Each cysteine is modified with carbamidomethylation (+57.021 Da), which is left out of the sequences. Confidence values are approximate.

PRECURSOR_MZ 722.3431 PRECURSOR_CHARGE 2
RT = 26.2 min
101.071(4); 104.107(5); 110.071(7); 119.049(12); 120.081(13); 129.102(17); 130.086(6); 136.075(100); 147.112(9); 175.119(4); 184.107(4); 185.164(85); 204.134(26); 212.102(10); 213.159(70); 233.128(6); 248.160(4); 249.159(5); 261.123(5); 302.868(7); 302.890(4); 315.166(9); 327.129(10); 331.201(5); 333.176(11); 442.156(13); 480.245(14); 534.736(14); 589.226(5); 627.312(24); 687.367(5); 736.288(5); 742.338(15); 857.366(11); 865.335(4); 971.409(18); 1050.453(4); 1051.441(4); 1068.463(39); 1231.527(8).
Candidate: VLYPNDN(+0.98)FFEGK (confident, 99%)
Mods: deamidation on N7
Chemical formula: C68H94N14O21
Backbone bonds with an ion: 10 of 11
Ion assignments: 136.08: Imm-Y, 185.16: a2, 213.16: b2, 1068.46: y9, 204.13: y2, 627.31: y5, 971.41: y8, 129.10: y1-H2O, 742.34: y6, 480.25: y4, 534.74: y9++, 120.08: Imm-F, 442.16: int. PNDN(+0.98), 857.37: y7, 333.18: y3, 327.13: int. PND, 212.10: int. PN, 147.11: y1, 315.17: y3-H2O, 1231.53: y10, 130.09: y1-NH3, 233.13: int. YP-CO, 736.29: int. PNDN(+0.98)FF, 589.23: int. PNDN(+0.98)F, 261.12: int. YP, 1050.45: y9-H2O, 184.11: int. PN-CO, 1051.44: y9-NH3

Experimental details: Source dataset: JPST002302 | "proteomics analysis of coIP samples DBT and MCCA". Sampled organism(s): Mus musculus. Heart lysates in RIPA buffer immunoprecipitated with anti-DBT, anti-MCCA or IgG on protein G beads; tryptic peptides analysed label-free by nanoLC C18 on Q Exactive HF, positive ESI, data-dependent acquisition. Sample conditions: genotype: wild type; treatment: IgG control pull-down. The sample was digested using trypsin. The experiment used HCD for fragmentation.